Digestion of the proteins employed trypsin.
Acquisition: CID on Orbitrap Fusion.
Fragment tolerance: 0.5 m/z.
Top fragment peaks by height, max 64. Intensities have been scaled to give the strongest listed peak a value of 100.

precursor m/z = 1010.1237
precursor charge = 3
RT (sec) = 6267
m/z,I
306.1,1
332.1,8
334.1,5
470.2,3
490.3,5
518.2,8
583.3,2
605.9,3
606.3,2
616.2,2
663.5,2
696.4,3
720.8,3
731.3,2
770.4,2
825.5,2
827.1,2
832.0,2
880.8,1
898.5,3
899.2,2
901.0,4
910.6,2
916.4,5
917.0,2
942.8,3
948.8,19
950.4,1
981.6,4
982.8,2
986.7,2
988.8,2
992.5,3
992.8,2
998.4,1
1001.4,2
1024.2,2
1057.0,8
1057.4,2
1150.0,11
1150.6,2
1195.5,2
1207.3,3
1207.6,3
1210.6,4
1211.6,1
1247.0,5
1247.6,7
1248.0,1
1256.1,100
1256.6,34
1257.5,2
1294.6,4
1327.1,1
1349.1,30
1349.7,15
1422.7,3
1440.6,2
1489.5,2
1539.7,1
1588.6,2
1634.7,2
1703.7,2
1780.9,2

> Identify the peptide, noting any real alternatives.
ALM[+15.9949]WPDGEGC[+57.0215]DQIVDDGGDATLLLHEGK (0.99)

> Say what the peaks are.
mz,ion
1256.1,y(24)^2
1349.1,y(25)^2 or b(25)^2
948.8,y(26)^3 or y(18)^2
1150.0,y(22)^2
332.1,b(3)
518.2,b(4)
1057.0,y(20)^2
490.3,a(4)
1247.0,y(24)-H2O^2
916.4,b(8)
901.0,b(16)-H2O^2
1210.6,y(12)
981.6,y(9)
898.5,b(8)-H2O
720.8,y(14)^2
470.2,y(4)
1207.6,y(23)^2
605.9,y(12)^2
696.4,y(6)
1588.6,b(14)
827.1,y(16)^2
770.4,y(15)^2
583.3,y(5)
663.5,y(13)^2
1780.9,y(17)
1703.7,b(15)
1211.6,y(12) 13C